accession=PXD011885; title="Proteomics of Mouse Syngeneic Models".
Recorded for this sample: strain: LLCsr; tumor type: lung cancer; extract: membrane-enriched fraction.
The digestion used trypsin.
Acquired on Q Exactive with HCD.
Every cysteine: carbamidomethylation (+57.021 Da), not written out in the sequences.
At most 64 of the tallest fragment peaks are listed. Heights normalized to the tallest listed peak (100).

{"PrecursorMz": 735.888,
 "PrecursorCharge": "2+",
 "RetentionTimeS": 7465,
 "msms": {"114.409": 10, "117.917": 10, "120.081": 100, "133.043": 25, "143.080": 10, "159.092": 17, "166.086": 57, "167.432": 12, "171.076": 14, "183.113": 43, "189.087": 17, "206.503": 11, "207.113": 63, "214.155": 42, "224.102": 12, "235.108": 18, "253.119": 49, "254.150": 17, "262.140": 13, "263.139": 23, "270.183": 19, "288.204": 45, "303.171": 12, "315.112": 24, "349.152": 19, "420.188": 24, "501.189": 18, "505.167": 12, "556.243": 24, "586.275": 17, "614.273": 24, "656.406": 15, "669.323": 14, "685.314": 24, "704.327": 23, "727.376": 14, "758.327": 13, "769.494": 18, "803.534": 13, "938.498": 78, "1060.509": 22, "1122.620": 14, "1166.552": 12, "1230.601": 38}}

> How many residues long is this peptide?
A total of 13 residues.

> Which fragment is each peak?
| m/z | ion |
|---|---|
| 120.081 | imm F |
| 207.113 | a2 |
| 235.108 | b2 |
| 262.140 | y2 |
| 270.183 | internal IGV |
| 349.152 | b3 |
| 420.188 | b4 |
| 556.243 | y4 |
| 669.323 | y5 |
| 727.376 | precursor-NH3++ |
| 938.498 | y8 |
| 1122.620 | y10 |

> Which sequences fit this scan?
SFNAIGVLIYMDK
ID confidence: 99%

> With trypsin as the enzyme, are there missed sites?
No.